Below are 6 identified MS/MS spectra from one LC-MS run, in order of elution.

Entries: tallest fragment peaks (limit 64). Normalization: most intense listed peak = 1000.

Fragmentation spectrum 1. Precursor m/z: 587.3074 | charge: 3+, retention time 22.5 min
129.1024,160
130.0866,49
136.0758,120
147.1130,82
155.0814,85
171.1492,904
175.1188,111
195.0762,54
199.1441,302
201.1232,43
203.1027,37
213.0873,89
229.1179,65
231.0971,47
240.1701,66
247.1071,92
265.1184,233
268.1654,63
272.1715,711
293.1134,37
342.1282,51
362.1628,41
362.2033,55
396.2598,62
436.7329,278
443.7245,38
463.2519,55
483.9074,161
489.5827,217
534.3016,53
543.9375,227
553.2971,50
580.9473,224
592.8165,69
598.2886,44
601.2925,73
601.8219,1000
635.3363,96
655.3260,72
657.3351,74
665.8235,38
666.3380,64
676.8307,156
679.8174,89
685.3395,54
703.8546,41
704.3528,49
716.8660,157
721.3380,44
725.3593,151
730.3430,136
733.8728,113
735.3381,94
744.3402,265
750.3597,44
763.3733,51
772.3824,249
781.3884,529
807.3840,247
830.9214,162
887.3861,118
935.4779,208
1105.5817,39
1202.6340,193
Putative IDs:
- VVETEPGIKGDTATGGTK - 99%
Modified residues: none
Formula: C74H126N20O29
Source protein: Elongation factor P (efp, Q2RI92)
Taxon: Moorella thermoacetica
Stretches of unproven order: G7-I8, T12-A13, G15-T17
Assigned peaks:
129.1024,160 (y1-H2O)
130.0866,49 (y1-NH3)
136.0758,120 (n/a)
147.1130,82 (y1)
155.0814,85 (internal PG)
171.1492,904 (a2)
175.1188,111 (n/a)
195.0762,54 (n/a)
199.1441,302 (b2)
201.1232,43 (internal VE-CO)
203.1027,37 (internal ET-CO)
213.0873,89 (internal ET-H2O)
229.1179,65 (internal VE)
231.0971,47 (internal ET)
240.1701,66 (n/a)
247.1071,92 (n/a)
265.1184,233 (n/a)
268.1654,63 (internal PGI)
272.1715,711 (n/a)
293.1134,37 (n/a)
342.1282,51 (n/a)
362.1628,41 (n/a)
362.2033,55 (y4)
396.2598,62 (internal PGIK)
436.7329,278 (n/a)
443.7245,38 (n/a)
463.2519,55 (y5)
483.9074,161 (n/a)
489.5827,217 (n/a)
534.3016,53 (n/a)
543.9375,227 (n/a)
553.2971,50 (y12²⁺)
580.9473,224 (n/a)
592.8165,69 (y13-H2O²⁺)
598.2886,44 (n/a)
601.2925,73 (n/a)
601.8219,1000 (y13²⁺)
635.3363,96 (y7)
655.3260,72 (b6)
657.3351,74 (y14-H2O²⁺)
665.8235,38 (n/a)
666.3380,64 (y14²⁺)
676.8307,156 (n/a)
679.8174,89 (n/a)
685.3395,54 (n/a)
703.8546,41 (n/a)
704.3528,49 (n/a)
716.8660,157 (y15²⁺)
721.3380,44 (n/a)
725.3593,151 (n/a)
730.3430,136 (n/a)
733.8728,113 (n/a)
735.3381,94 (n/a)
744.3402,265 (n/a)
750.3597,44 (y8)
763.3733,51 (n/a)
772.3824,249 (y16-H2O²⁺)
781.3884,529 (y16²⁺)
807.3840,247 (y9)
830.9214,162 (y17²⁺)
887.3861,118 (n/a)
935.4779,208 (y10)
1105.5817,39 (y12)
1202.6340,193 (y13)

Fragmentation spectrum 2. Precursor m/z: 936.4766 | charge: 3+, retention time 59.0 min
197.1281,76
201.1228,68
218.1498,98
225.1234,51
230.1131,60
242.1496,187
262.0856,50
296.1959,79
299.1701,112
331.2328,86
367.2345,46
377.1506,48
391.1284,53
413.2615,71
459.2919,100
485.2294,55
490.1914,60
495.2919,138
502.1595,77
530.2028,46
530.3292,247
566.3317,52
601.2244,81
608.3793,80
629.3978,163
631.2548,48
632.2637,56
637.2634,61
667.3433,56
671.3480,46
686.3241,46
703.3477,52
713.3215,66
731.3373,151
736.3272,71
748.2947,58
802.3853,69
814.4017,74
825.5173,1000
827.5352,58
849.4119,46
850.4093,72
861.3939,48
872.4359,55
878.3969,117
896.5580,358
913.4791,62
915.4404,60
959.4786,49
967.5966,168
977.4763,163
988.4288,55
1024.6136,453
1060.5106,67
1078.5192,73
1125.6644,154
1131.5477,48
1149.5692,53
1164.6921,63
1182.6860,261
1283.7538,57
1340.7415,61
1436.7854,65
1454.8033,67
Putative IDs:
- LQGADM(ox)VFVTAGM(ox)GGGTGTGAAPVVAQIAK - 99%
Modified residues: oxidation on M6 and oxidation on M13
Formula: C120H199N33O40S2
Stretches of unproven order: L1-Q2, A4-D5, G12-M13, P23-V24, A29-K30
Assigned peaks:
197.1281,76 (internal PV)
201.1228,68 (y2-NH3)
218.1498,98 (y2)
225.1234,51 (b2-NH3)
230.1131,60 (internal TAG)
242.1496,187 (b2)
262.0856,50 (internal GM(ox)G)
296.1959,79 (internal PVV)
299.1701,112 (b3)
331.2328,86 (y3)
367.2345,46 (internal APVV)
377.1506,48 (internal TAGM(ox))
391.1284,53 (internal GADM(ox))
413.2615,71 (y8²⁺)
459.2919,100 (y4)
485.2294,55 (b5)
490.1914,60 (n/a)
495.2919,138 (internal PVVAQ)
502.1595,77 (n/a)
530.2028,46 (n/a)
530.3292,247 (y5)
566.3317,52 (n/a)
601.2244,81 (n/a)
608.3793,80 (internal PVVAQI)
629.3978,163 (y6)
631.2548,48 (n/a)
632.2637,56 (b6)
637.2634,61 (n/a)
667.3433,56 (b7-CH4SO)
671.3480,46 (n/a)
686.3241,46 (n/a)
703.3477,52 (a7)
713.3215,66 (b7-H2O)
731.3373,151 (b7)
736.3272,71 (n/a)
748.2947,58 (n/a)
802.3853,69 (n/a)
814.4017,74 (n/a)
825.5173,1000 (y8)
827.5352,58 (n/a)
849.4119,46 (n/a)
850.4093,72 (a8)
861.3939,48 (b8-NH3)
872.4359,55 (n/a)
878.3969,117 (b8)
896.5580,358 (y9)
913.4791,62 (b9-CH4SO)
915.4404,60 (n/a)
959.4786,49 (b9-H2O)
967.5966,168 (y10)
977.4763,163 (b9)
988.4288,55 (n/a)
1024.6136,453 (y11)
1060.5106,67 (b10-H2O)
1078.5192,73 (b10)
1125.6644,154 (y12)
1131.5477,48 (b11-H2O)
1149.5692,53 (b11)
1164.6921,63 (y13-H2O)
1182.6860,261 (y13)
1283.7538,57 (y14)
1340.7415,61 (y15)
1436.7854,65 (y17-H2O)
1454.8033,67 (y17)

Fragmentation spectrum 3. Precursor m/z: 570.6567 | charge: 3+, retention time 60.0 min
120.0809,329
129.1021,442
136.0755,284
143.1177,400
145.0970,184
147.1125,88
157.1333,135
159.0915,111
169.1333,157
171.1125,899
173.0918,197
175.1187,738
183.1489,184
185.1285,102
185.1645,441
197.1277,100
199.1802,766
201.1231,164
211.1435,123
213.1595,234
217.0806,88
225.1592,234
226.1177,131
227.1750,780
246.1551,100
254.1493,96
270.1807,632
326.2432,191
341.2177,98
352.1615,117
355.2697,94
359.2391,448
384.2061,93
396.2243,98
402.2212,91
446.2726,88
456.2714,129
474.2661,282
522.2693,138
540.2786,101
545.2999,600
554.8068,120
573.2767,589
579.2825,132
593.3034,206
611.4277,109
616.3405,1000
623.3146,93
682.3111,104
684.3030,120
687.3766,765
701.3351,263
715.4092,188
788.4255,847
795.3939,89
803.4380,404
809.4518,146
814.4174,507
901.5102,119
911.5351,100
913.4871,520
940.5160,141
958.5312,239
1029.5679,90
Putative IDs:
- VAVIGSGPAGLTAAADLAR - 99%
Modified residues: none
Formula: C74H128N22O24
Stretches of unproven order: V1-A2, I4-P8
Assigned peaks:
120.0809,329 (n/a)
129.1021,442 (n/a)
136.0755,284 (n/a)
143.1177,400 (a2)
145.0970,184 (internal TA-CO)
147.1125,88 (n/a)
157.1333,135 (internal LA-CO)
159.0915,111 (n/a)
169.1333,157 (n/a)
171.1125,899 (b2)
173.0918,197 (internal TA)
175.1187,738 (y1)
183.1489,184 (n/a)
185.1285,102 (internal LA)
185.1645,441 (internal VI-CO)
197.1277,100 (n/a)
199.1802,766 (n/a)
201.1231,164 (n/a)
211.1435,123 (n/a)
213.1595,234 (internal VI)
217.0806,88 (n/a)
225.1592,234 (n/a)
226.1177,131 (internal GPA)
227.1750,780 (n/a)
246.1551,100 (y2)
254.1493,96 (n/a)
270.1807,632 (b3)
326.2432,191 (n/a)
341.2177,98 (internal AVIG)
352.1615,117 (n/a)
355.2697,94 (n/a)
359.2391,448 (y3)
384.2061,93 (n/a)
396.2243,98 (n/a)
402.2212,91 (n/a)
446.2726,88 (n/a)
456.2714,129 (n/a)
474.2661,282 (y4)
522.2693,138 (n/a)
540.2786,101 (n/a)
545.2999,600 (y5)
554.8068,120 (y12-H2O²⁺)
573.2767,589 (n/a)
579.2825,132 (n/a)
593.3034,206 (n/a)
611.4277,109 (n/a)
616.3405,1000 (y6)
623.3146,93 (n/a)
682.3111,104 (n/a)
684.3030,120 (n/a)
687.3766,765 (y7)
701.3351,263 (n/a)
715.4092,188 (n/a)
788.4255,847 (y8)
795.3939,89 (n/a)
803.4380,404 (n/a)
809.4518,146 (b10)
814.4174,507 (n/a)
901.5102,119 (y9)
911.5351,100 (n/a)
913.4871,520 (n/a)
940.5160,141 (y10-H2O)
958.5312,239 (y10)
1029.5679,90 (y11)

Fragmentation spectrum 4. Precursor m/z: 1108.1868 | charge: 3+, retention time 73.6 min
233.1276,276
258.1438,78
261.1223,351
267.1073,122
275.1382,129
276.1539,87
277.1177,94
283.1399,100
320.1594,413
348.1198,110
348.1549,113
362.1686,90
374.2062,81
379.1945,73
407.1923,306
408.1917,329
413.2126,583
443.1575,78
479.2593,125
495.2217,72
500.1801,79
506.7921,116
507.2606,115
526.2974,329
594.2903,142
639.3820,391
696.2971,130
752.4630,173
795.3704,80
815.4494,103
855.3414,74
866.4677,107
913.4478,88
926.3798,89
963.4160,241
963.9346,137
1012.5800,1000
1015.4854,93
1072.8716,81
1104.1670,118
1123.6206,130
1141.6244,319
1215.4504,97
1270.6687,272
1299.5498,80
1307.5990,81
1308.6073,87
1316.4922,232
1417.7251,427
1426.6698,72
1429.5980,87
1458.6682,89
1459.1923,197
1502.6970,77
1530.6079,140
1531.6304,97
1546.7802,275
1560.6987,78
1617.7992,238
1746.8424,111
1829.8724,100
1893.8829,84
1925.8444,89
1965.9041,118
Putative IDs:
- GYVSPYFVTNTEAM(ox)EAEFEEPYILIHEK - 99%
Modified residues: oxidation on M14
Formula: C153H220N32O49S
Stretches of unproven order: G1-V3, P5-V8, T9-A13, P21-Y22, E27-K28
Assigned peaks:
233.1276,276 (internal PY-CO)
258.1438,78 (y2-H2O)
261.1223,351 (internal PY)
267.1073,122 (internal HE)
275.1382,129 (n/a)
276.1539,87 (y2)
277.1177,94 (internal EF)
283.1399,100 (n/a)
320.1594,413 (b3)
348.1198,110 (internal EAM(ox))
348.1549,113 (internal SPY)
362.1686,90 (n/a)
374.2062,81 (internal PYI)
379.1945,73 (a4)
407.1923,306 (b4)
408.1917,329 (internal PYF)
413.2126,583 (y3)
443.1575,78 (n/a)
479.2593,125 (n/a)
495.2217,72 (internal SPYF)
500.1801,79 (n/a)
506.7921,116 (y8²⁺)
507.2606,115 (internal PYFV)
526.2974,329 (y4)
594.2903,142 (n/a)
639.3820,391 (y5)
696.2971,130 (n/a)
752.4630,173 (y6)
795.3704,80 (n/a)
815.4494,103 (n/a)
855.3414,74 (n/a)
866.4677,107 (n/a)
913.4478,88 (b8)
926.3798,89 (n/a)
963.4160,241 (n/a)
963.9346,137 (n/a)
1012.5800,1000 (y8)
1015.4854,93 (n/a)
1072.8716,81 (n/a)
1104.1670,118 (n/a)
1123.6206,130 (y9-H2O)
1141.6244,319 (y9)
1215.4504,97 (n/a)
1270.6687,272 (y10)
1299.5498,80 (n/a)
1307.5990,81 (n/a)
1308.6073,87 (n/a)
1316.4922,232 (n/a)
1417.7251,427 (y11)
1426.6698,72 (n/a)
1429.5980,87 (n/a)
1458.6682,89 (y24²⁺)
1459.1923,197 (n/a)
1502.6970,77 (n/a)
1530.6079,140 (n/a)
1531.6304,97 (n/a)
1546.7802,275 (y12)
1560.6987,78 (n/a)
1617.7992,238 (y13)
1746.8424,111 (y14)
1829.8724,100 (n/a)
1893.8829,84 (y15)
1925.8444,89 (n/a)
1965.9041,118 (n/a)

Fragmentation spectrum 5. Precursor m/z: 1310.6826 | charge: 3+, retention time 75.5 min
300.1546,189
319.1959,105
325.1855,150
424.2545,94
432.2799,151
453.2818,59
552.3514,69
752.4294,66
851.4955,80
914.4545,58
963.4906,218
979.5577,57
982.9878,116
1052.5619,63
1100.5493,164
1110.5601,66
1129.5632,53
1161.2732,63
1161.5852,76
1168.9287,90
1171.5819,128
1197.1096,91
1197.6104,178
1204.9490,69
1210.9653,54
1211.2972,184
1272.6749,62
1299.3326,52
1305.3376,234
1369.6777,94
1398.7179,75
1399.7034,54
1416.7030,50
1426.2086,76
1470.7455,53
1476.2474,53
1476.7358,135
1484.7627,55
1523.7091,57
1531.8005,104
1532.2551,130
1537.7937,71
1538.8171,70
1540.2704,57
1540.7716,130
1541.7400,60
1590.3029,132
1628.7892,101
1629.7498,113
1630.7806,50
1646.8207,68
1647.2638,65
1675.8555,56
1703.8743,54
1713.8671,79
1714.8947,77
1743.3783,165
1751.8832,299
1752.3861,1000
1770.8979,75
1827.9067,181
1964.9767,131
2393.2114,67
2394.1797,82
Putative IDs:
- DAIKPNLVQTLENTPAFIHGGPFANIAHGC(cam)NSIIATK - 90%
Modified residues: carbamidomethylation on C30
Formula: C175H277N49O52S
Stretches of unproven order: D1-I3, P5-L7, T10-T14, P15-I18, P22-A24, N25-I26, G29-I33, A35-K37
Assigned peaks:
300.1546,189 (b3)
319.1959,105 (y3)
325.1855,150 (internal PNL)
424.2545,94 (internal PNLV)
432.2799,151 (y4)
453.2818,59 (internal IKPN)
552.3514,69 (n/a)
752.4294,66 (b7)
851.4955,80 (b8)
914.4545,58 (y18²⁺)
963.4906,218 (y9)
979.5577,57 (b9)
982.9878,116 (y19²⁺)
1052.5619,63 (n/a)
1100.5493,164 (y10)
1110.5601,66 (n/a)
1129.5632,53 (n/a)
1161.2732,63 (n/a)
1161.5852,76 (n/a)
1168.9287,90 (n/a)
1171.5819,128 (y11)
1197.1096,91 (y23²⁺)
1197.6104,178 (y23²⁺ 13C)
1204.9490,69 (n/a)
1210.9653,54 (y34³⁺)
1211.2972,184 (y34³⁺ 13C)
1272.6749,62 (n/a)
1299.3326,52 (n/a)
1305.3376,234 (n/a)
1369.6777,94 (n/a)
1398.7179,75 (y13)
1399.7034,54 (n/a)
1416.7030,50 (y27-H2O²⁺)
1426.2086,76 (n/a)
1470.7455,53 (n/a)
1476.2474,53 (y28²⁺)
1476.7358,135 (n/a)
1484.7627,55 (n/a)
1523.7091,57 (n/a)
1531.8005,104 (n/a)
1532.2551,130 (n/a)
1537.7937,71 (n/a)
1538.8171,70 (n/a)
1540.2704,57 (y29²⁺)
1540.7716,130 (y29²⁺ 13C)
1541.7400,60 (n/a)
1590.3029,132 (n/a)
1628.7892,101 (n/a)
1629.7498,113 (n/a)
1630.7806,50 (n/a)
1646.8207,68 (n/a)
1647.2638,65 (n/a)
1675.8555,56 (n/a)
1703.8743,54 (n/a)
1713.8671,79 (y16)
1714.8947,77 (n/a)
1743.3783,165 (y33-NH3²⁺)
1751.8832,299 (y33²⁺)
1752.3861,1000 (y33²⁺ 13C)
1770.8979,75 (y17)
1827.9067,181 (y18)
1964.9767,131 (y19)
2393.2114,67 (y23)
2394.1797,82 (n/a)

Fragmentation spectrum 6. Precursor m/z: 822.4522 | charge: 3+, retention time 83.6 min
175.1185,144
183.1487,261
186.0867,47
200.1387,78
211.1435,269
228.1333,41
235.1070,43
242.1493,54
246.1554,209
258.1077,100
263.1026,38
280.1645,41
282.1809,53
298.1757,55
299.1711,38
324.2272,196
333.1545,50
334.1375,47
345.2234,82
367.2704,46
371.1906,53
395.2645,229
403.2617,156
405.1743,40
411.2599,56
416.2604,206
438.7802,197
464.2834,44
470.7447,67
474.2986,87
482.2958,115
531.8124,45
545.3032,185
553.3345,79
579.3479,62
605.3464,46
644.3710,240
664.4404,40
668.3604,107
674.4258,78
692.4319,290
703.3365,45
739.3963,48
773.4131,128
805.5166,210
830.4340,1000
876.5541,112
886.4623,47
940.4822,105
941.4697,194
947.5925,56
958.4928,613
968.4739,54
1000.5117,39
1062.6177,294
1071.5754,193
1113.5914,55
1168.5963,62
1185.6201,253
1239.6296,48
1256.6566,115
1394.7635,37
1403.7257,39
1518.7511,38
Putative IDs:
- PIIAPSLLAADFANLQGEVEAVAR - 98%
Modified residues: none
Formula: C111H181N29O34
Source protein: Ribulose-phosphate 3-epimerase (rpe, Q2RK08)
Taxon: Moorella thermoacetica
Stretches of unproven order: P1-I2, P5-S6
Assigned peaks:
175.1185,144 (y1)
183.1487,261 (a2)
186.0867,47 (internal AN)
200.1387,78 (internal NL-CO)
211.1435,269 (b2)
228.1333,41 (internal NL)
235.1070,43 (internal DF-CO)
242.1493,54 (internal LQ)
246.1554,209 (y2)
258.1077,100 (internal AAD)
263.1026,38 (internal DF)
280.1645,41 (internal PSL-H2O)
282.1809,53 (internal IAP)
298.1757,55 (internal PSL)
299.1711,38 (internal ANL)
324.2272,196 (b3)
333.1545,50 (internal FAN)
334.1375,47 (internal ADF)
345.2234,82 (y3)
367.2704,46 (a4)
371.1906,53 (internal LAAD)
395.2645,229 (b4)
403.2617,156 (n/a)
405.1743,40 (internal AADF)
411.2599,56 (internal PSLL)
416.2604,206 (y4)
438.7802,197 (n/a)
464.2834,44 (n/a)
470.7447,67 (y9-H2O²⁺)
474.2986,87 (n/a)
482.2958,115 (internal PSLLA)
531.8124,45 (n/a)
545.3032,185 (y5)
553.3345,79 (internal PSLLAA)
579.3479,62 (b6)
605.3464,46 (n/a)
644.3710,240 (y6)
664.4404,40 (a7)
668.3604,107 (n/a)
674.4258,78 (b7-H2O)
692.4319,290 (b7)
703.3365,45 (n/a)
739.3963,48 (n/a)
773.4131,128 (y7)
805.5166,210 (b8)
830.4340,1000 (y8)
876.5541,112 (b9)
886.4623,47 (n/a)
940.4822,105 (y9-H2O)
941.4697,194 (y9-NH3)
947.5925,56 (b10)
958.4928,613 (y9)
968.4739,54 (n/a)
1000.5117,39 (n/a)
1062.6177,294 (b11)
1071.5754,193 (y10)
1113.5914,55 (n/a)
1168.5963,62 (y11-NH3)
1185.6201,253 (y11)
1239.6296,48 (y12-NH3)
1256.6566,115 (y12)
1394.7635,37 (b14)
1403.7257,39 (y13)
1518.7511,38 (y14)

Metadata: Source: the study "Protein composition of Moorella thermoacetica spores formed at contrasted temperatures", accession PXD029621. Source organism: Moorella thermoacetica ATCC 39073. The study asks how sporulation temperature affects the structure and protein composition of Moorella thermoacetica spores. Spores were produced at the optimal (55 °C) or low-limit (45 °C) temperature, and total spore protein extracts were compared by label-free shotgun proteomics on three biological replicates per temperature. Sample conditions: strain: ATCC 39073; material: spores; treatment: sporulation at 55 °C; medium: meat liver agar; extract: total spore protein extract. The sample was digested using trypsin. Fragmentation: HCD; instrument: Exactive Plus.